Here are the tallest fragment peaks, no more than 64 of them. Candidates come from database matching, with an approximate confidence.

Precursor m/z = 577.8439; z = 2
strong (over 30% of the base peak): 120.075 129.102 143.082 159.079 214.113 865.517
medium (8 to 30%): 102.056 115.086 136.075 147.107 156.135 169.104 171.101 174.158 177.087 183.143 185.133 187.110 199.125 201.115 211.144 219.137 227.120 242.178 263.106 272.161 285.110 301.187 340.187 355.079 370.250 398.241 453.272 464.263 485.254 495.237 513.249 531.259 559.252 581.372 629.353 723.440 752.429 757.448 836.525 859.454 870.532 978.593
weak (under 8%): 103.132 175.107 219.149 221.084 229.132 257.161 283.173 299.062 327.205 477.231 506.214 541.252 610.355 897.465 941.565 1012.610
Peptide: AAAALKPELLGT
Certainty: 99%
Modifications: none; Formula: C52H91N13O16; Error: +2.2 ppm; Backbone bonds with an ion: 8 of 11; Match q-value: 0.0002; Observed mass: 1153.673 Da; Specificity: one end was not made by the enzyme; Stretches of unproven order: P7-E8, G11-T12
Fragment assignments:
| m/z | ion |
|---|---|
| 159.079 | y2-H2O |
| 143.082 | b2 |
| 865.517 | b9 |
| 115.086 | a2 |
| 177.087 | y2 |
| 752.429 | b8 |
| 340.187 | internal PEL |
| 757.448 | y7 |
| 102.056 | y1-H2O |
| 272.161 | y3-H2O |
| 453.272 | internal PELL |
| 629.353 | y6 |
| 398.241 | b5 |
| 870.532 | y8 |
| 978.593 | b10 |
| 1012.610 | y10 |
| 941.565 | y9 |
| 327.205 | internal AAAL |

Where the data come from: Protein digestion was performed with trypsin.